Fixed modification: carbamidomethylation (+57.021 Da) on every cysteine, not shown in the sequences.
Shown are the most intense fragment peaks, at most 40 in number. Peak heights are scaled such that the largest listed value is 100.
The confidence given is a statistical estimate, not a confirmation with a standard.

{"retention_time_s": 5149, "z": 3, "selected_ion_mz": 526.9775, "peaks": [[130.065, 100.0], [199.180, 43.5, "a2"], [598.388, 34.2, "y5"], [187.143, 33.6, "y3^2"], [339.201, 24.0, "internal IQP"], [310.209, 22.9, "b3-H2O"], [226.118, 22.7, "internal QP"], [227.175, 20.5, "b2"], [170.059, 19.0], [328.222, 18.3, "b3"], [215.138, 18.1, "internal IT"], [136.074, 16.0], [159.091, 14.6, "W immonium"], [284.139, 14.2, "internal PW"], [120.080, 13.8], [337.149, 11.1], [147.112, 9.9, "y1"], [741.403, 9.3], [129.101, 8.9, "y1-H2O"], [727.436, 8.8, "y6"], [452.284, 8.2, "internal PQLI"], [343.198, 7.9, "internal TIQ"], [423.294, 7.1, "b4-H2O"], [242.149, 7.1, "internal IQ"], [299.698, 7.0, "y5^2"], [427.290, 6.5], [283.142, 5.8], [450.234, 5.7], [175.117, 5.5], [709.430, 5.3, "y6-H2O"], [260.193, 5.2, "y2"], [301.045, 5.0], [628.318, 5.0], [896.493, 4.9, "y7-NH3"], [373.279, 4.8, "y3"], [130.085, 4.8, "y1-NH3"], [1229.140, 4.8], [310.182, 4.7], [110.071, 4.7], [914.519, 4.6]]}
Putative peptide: LITIQPWEPQLIK
Reliability: near certain, 99%
Lower-ranked matches: none
Molecular formula: C76H123N17O19 | Monoisotopic mass: 1577.9181 Da | Precursor mass error: -4.7 ppm | Explained intensity: 62% | Backbone bonds with an ion: 7 of 12 | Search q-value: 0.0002 | Protein: Ribosome-recycling factor (frr, A0A0K2GB51) | Protein positions: 66-78 | Taxon: Nitrospira moscoviensis

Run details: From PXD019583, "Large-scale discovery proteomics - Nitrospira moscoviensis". Sample organism: Nitrospira moscoviensis. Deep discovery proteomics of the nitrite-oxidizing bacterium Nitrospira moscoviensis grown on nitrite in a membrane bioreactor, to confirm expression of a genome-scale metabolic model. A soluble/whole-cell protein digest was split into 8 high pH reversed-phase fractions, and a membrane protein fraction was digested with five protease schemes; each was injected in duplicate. Conditions of this sample: run type: fraction series; strain: M-1; genome: NZ_CP011801.1; material: cells; medium: NOB mineral salts medium with nitrite; setting: membrane bioreactor, steady state; extract: soluble protein fraction, high pH reversed-phase fractionated; fraction: high pH fraction 7. Digestion: trypsin. Recorded on Q Exactive.